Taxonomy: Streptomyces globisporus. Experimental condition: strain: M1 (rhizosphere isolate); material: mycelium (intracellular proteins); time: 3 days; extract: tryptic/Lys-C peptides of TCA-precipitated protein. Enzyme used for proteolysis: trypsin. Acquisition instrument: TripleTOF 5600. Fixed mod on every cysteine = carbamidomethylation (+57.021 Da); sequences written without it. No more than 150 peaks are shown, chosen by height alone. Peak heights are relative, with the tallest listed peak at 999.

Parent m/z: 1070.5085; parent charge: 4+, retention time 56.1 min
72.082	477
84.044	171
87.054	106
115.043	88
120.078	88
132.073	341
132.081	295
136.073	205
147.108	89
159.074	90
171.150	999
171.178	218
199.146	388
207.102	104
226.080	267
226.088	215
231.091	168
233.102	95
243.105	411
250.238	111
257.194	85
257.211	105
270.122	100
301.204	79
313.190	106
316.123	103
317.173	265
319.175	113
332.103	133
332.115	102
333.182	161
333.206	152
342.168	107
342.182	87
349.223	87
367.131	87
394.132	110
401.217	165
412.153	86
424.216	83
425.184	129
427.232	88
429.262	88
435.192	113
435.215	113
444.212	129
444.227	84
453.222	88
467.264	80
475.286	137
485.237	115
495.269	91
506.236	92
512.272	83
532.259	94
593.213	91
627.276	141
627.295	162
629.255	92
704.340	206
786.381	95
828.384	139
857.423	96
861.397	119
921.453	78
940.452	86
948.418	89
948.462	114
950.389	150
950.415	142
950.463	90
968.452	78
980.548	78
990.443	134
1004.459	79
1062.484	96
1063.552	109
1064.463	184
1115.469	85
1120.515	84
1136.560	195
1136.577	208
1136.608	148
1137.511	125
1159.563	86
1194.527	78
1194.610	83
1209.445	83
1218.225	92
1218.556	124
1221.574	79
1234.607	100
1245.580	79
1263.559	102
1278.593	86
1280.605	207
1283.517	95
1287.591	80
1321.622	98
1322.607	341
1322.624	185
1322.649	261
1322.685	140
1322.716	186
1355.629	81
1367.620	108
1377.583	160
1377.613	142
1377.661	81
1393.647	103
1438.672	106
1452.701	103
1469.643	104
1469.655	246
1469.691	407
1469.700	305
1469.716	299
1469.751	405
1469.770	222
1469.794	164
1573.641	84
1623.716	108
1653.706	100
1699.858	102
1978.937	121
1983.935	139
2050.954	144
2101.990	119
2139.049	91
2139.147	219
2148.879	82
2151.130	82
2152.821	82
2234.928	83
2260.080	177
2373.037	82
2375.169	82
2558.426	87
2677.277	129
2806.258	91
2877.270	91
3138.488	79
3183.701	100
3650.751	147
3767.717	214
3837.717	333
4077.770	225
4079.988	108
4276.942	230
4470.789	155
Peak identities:
72.08	V immonium
84.04	E-H2O immonium
87.05	N immonium
120.08	F immonium
136.07	Y immonium
171.15	a2
199.15	b2
313.19	b3
424.22	b4-NH3
444.21	internal-NSEL
444.23	y3-H2O
506.24	internal-ARYD
704.34	y6
828.38	b8
940.45	y25+++
1136.58	y9
1218.23	y32+++
1218.56	y32+++ isotope
1280.61	b12-NH3
1287.59	y23-NH3++
1322.65	y11
1452.70	y12-NH3
1469.72	y12
1699.86	y14
1983.94	y35++
2101.99	y18
2260.08	y20
3138.49	y27
3767.72	y33
First choice: VVNQADNSELARYDLSEDASTETAMVFGELYRNGAEWK (prob. 90%)
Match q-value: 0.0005; Neutral mass: 4278.005 Da; Order not shown by the fragments: Q4-A5, N7-S8, E9-A11, R12-Y13, D14-D18, A19-S20, T21-A24, M25-V26, G28-E29, L30-R32, N33-K38